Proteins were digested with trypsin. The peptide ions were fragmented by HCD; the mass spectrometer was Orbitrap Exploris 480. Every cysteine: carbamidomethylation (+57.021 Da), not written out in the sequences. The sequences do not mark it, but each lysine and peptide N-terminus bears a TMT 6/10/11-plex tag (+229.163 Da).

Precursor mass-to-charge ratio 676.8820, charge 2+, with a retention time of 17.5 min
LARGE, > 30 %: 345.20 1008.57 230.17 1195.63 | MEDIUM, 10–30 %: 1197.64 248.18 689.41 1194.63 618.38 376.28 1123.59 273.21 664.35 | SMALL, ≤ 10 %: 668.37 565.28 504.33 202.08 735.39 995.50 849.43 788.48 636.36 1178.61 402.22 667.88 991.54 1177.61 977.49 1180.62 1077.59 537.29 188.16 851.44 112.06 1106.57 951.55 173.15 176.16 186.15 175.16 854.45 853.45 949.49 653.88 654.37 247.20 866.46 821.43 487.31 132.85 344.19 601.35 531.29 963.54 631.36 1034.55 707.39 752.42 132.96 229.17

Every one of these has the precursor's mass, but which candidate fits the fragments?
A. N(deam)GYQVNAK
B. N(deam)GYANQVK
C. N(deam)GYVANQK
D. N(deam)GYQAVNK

C
Matches among the b and y ions: 8 for A, 8 for B, 14 for C and 8 for D.

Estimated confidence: almost certain, 99%
Peak labels: y1 = 376.28 | y2 = 504.33 | y3 = 618.38 | y4 = 689.41 | y5 = 788.48 | y6 = 951.55 | y7 = 1008.57 | b1 = 345.20 | b2 = 402.22 | b3 = 565.28 | b4 = 664.35 | b5 = 735.39 | b6 = 849.43 | b7 = 977.49 | y2-NH3 = 487.31 | y3-NH3 = 601.35 | y7-NH3 = 991.54 | a3 = 537.29 | a4 = 636.36 | a5 = 707.39 | a6 = 821.43 | a7 = 949.49 | precursor-H2O^2 = 667.88 | precursor-NH3^2 = 668.37 | intact tag = 230.17